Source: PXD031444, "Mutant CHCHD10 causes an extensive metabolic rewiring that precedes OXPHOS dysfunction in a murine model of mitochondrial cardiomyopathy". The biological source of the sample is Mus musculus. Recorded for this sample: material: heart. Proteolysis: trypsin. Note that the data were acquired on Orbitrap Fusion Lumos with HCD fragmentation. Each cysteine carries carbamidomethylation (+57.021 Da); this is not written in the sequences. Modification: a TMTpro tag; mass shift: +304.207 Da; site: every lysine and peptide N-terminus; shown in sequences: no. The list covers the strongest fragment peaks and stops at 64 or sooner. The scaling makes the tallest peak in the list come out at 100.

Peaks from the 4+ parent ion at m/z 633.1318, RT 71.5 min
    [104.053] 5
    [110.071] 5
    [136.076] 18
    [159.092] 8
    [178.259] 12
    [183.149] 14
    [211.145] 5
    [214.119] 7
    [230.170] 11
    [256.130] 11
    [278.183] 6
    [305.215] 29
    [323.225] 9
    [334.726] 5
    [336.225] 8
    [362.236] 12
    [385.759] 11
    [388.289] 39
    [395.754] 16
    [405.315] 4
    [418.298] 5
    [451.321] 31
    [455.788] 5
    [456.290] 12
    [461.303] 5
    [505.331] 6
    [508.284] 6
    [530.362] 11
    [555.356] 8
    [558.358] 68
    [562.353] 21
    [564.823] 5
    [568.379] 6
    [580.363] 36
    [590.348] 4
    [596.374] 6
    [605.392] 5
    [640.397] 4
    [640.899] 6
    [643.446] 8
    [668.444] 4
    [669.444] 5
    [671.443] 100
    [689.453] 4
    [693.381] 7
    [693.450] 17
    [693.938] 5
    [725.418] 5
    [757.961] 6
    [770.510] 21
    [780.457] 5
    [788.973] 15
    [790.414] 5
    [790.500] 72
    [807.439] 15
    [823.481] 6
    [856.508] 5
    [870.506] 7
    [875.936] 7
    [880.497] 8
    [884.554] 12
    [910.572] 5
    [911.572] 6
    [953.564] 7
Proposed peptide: GPVLVNMEKYPIEK (0.99)
Modified residues: only the fixed ones; Formula: C98[13C]21H196N20[15N]6O30S; Calculated monoisotopic mass: 2528.4858 Da; Precursor mass error: +4.9 ppm; Bonds covered: 11 of 13; Protein: von Willebrand factor A domain-containing protein 8 (Vwa8, Q8CC88); Protein positions: 1075-1088; Organism: Mus musculus; Neutral mass: 2528.498 Da
Identified fragments:
    [104.053] 5 <immonium M>
    [110.071] 5 <?>
    [136.076] 18 <immonium Y>
    [159.092] 8 <?>
    [178.259] 12 <?>
    [183.149] 14 <internal-PI-CO>
    [211.145] 5 <internal-PI>
    [214.119] 7 <internal-VN>
    [230.170] 11 <?>
    [256.130] 11 <?>
    [278.183] 6 <?>
    [305.215] 29 <cleaved tag>
    [323.225] 9 <?>
    [334.726] 5 <?>
    [336.225] 8 <?>
    [362.236] 12 <b1>
    [385.759] 11 <?>
    [388.289] 39 <?>
    [395.754] 16 <y4++>
    [405.315] 4 <?>
    [418.298] 5 <?>
    [451.321] 31 <y1>
    [455.788] 5 <?>
    [456.290] 12 <?>
    [461.303] 5 <?>
    [505.331] 6 <?>
    [508.284] 6 <?>
    [530.362] 11 <a3>
    [555.356] 8 <?>
    [558.358] 68 <b3>
    [562.353] 21 <y2-H2O>
    [564.823] 5 <?>
    [568.379] 6 <internal-KY-CO>
    [580.363] 36 <y2>
    [590.348] 4 <?>
    [596.374] 6 <internal-KY>
    [605.392] 5 <?>
    [640.397] 4 <?>
    [640.899] 6 <?>
    [643.446] 8 <a4>
    [668.444] 4 <?>
    [669.444] 5 <?>
    [671.443] 100 <b4>
    [689.453] 4 <?>
    [693.381] 7 <?>
    [693.450] 17 <y3>
    [693.938] 5 <?>
    [725.418] 5 <internal-EKY>
    [757.961] 6 <y7++>
    [770.510] 21 <b5>
    [780.457] 5 <b9-NH3++>
    [788.973] 15 <b9++>
    [790.414] 5 <?>
    [790.500] 72 <y4>
    [807.439] 15 <internal-NMEK>
    [823.481] 6 <y8++>
    [856.508] 5 <?>
    [870.506] 7 <b10++>
    [875.936] 7 <?>
    [880.497] 8 <y9++>
    [884.554] 12 <b6>
    [910.572] 5 <?>
    [911.572] 6 <?>
    [953.564] 7 <y5>